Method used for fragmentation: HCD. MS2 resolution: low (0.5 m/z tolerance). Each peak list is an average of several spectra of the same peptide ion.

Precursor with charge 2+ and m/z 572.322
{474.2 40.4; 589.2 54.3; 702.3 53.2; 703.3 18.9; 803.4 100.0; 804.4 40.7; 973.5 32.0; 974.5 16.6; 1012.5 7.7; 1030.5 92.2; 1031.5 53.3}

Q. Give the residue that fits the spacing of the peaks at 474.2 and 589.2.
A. The interval measures 115.0 and matches aspartate (D), residue mass 115.0.

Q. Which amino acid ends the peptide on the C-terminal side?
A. Arginine, written R.

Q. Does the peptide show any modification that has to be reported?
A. No.

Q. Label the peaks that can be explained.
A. 803.4 y7, 1030.5 y10, 589.2 y5, 1031.5 y10 13C, 702.3 y6, 804.4 y7 13C, 474.2 y4, 973.5 y9, 703.3 y6 13C, 974.5 y9 13C, 1012.5 y10-H2O

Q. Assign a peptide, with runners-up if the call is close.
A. IGGLTLDELGR
Confidence in the match: very high, 99%